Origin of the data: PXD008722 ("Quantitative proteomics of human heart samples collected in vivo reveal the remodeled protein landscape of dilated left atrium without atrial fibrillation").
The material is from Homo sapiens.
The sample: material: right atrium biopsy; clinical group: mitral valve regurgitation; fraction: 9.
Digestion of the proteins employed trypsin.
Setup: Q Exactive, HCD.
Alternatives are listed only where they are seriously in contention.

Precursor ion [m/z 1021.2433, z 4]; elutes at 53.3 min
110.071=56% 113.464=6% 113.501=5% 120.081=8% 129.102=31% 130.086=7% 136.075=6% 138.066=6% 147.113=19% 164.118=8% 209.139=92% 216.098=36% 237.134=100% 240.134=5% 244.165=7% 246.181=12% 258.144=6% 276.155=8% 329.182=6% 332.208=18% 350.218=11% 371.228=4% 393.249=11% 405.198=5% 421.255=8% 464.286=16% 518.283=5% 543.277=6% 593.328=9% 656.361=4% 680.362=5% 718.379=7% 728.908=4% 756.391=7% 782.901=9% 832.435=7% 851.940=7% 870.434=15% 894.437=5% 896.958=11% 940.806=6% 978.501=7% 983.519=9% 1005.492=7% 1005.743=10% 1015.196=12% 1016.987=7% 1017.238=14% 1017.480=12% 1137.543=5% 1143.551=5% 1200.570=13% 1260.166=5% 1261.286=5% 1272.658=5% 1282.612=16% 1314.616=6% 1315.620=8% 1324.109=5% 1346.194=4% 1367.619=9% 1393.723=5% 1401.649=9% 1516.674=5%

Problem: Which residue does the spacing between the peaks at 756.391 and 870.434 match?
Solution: Peak-to-peak difference 114.043; matches asparagine (N), residue mass 114.043.

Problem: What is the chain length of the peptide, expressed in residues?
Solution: It contains 36 residues.

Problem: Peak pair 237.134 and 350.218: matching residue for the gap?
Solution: Here the gap is 113.084, a match for leucine or isoleucine (L/I) with its residue mass of 113.084.

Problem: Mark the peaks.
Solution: 147.113 y(1); 246.181 y(2); 393.249 y(3); 464.286 y(4); 593.328 y(5); 756.391 y(6); 870.434 y(7); 983.519 y(8); 1143.551 y(9); 1200.570 y(10); 1314.616 y(11); 1401.649 y(12); 1516.674 y(13); 1324.109 y(23)++; 1282.612 y(34)+++; 237.134 b(2); 350.218 b(3); 421.255 b(4); 718.379 b(13)++; 782.901 b(14)++; 832.435 b(15)++; 896.958 b(16)++; 894.437 b(24)+++; 129.102 y(1)-H2O; 130.086 y(1)-NH3; 332.208 b(3)-H2O; 209.139 a(2); 1016.987 p-NH3++++; 240.134 int(EK-H2O); 258.144 int(EK); 371.228 int(EKL); 110.071 imm(H); 120.081 imm(F); 136.075 imm(Y); 1017.238 p-NH3++++ M+1; 1017.480 p-NH3++++ M+2; 1315.620 y(11) M+1

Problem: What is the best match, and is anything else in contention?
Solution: HVLATLGERLTEDEVEKLM(+15.99)AGQEDSNGC(+57.02)INYEAFVK
How sure: secure, 99%